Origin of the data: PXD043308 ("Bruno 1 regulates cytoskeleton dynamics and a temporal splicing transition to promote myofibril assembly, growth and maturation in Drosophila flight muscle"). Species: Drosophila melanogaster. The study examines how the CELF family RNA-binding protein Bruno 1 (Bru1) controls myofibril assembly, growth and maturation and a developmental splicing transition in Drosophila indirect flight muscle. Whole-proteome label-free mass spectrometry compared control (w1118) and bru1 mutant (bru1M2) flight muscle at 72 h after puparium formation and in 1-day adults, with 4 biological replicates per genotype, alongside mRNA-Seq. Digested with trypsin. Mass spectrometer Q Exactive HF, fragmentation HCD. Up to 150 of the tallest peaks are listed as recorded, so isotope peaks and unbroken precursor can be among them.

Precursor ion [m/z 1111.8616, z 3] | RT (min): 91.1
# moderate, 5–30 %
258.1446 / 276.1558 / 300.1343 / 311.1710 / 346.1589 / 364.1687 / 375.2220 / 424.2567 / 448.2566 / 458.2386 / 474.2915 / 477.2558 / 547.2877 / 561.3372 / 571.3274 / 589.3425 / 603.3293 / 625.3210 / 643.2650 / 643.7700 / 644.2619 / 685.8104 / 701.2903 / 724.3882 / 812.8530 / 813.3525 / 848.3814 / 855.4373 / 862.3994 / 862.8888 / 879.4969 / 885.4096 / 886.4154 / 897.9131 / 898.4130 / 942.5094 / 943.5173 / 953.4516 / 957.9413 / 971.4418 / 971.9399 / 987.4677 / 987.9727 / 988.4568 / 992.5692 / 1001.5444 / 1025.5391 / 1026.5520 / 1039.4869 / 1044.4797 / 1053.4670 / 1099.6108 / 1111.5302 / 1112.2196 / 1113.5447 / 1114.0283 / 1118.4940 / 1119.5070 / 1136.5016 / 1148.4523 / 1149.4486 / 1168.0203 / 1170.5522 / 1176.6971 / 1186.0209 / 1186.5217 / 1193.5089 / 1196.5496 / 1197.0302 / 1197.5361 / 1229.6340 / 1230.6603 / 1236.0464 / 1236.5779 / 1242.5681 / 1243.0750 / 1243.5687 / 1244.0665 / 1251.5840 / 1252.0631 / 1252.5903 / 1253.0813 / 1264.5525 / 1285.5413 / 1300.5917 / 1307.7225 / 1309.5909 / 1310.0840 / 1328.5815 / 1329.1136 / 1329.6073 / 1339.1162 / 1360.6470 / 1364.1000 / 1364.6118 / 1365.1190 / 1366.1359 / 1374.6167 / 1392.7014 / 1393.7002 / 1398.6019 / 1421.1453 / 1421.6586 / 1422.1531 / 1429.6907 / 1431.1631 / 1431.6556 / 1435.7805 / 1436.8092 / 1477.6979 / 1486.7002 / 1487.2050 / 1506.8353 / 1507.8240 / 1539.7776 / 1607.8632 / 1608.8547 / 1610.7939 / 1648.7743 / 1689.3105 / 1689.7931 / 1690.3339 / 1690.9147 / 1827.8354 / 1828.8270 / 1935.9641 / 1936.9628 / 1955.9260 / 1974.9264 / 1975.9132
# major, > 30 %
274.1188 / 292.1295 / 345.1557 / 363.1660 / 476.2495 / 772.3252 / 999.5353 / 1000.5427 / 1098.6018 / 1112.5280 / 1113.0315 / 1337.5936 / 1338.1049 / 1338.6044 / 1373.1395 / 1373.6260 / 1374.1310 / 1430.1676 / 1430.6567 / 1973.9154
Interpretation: GFSAILAGDYDHLPEVAFYMVGPIEEVVEK and a calcium ion in place of two protons (+37.947 Da), position not fixed by the fragments (prob. 0.90)
Assignments:
258.1446 y2-H2O
274.1188 b3-H2O
276.1558 y2
292.1295 b3
345.1557 b4-H2O
346.1589 b4-H2O isotope
363.1660 b4
364.1687 b4 isotope
375.2220 y3
448.2566 a5
458.2386 b5-H2O
474.2915 y4
476.2495 b5
477.2558 b5 isotope
561.3372 a6
571.3274 b6-H2O
589.3425 b6
603.3293 y5
643.2650 b12 2+
643.7700 b12 2+ isotope
812.8530 b15 2+
813.3525 b15 2+ isotope
855.4373 y15 2+
862.3994 b16 2+
897.9131 b17 2+
898.4130 b17 2+ isotope
942.5094 y8
943.5173 y8 isotope
971.4418 b18 2+
971.9399 b18 2+ isotope
999.5353 y9
1000.5427 y9 isotope
1001.5444 y9 2nd isotope
1098.6018 y10
1099.6108 y10 isotope
1118.4940 b20 2+
1148.4523 b11
1149.4486 b11 isotope
1168.0203 b21 2+
1196.5496 b22 2+
1229.6340 y11
1236.0464 b23-H2O 2+
1242.5681 y21-H2O 2+
1243.0750 y21-H2O 2+ isotope
1243.5687 y21-H2O 2+ 2nd isotope
1244.0665 y21-H2O 2+ 3rd isotope
1251.5840 y21 2+
1285.5413 b12
1300.5917 y22-NH3 2+
1328.5815 y23-H2O 2+
1329.1136 y23-NH3 2+
1329.6073 y23-NH3 2+ isotope
1337.5936 y23 2+
1338.1049 y23 2+ isotope
1338.6044 y23 2+ 2nd isotope
1339.1162 y23 2+ 3rd isotope
1364.1000 y24-H2O 2+
1364.6118 y24-H2O 2+ isotope
1365.1190 y24-H2O 2+ 2nd isotope
1373.1395 y24 2+
1392.7014 y12
1393.7002 y12 isotope
1398.6019 b13
1421.1453 y25-NH3 2+
1421.6586 y25-NH3 2+ isotope
1422.1531 y25-NH3 2+ 2nd isotope
1429.6907 y25 2+
1477.6979 y26-NH3 2+
1539.7776 y13
1610.7939 y14
1935.9641 y17
1936.9628 y17 isotope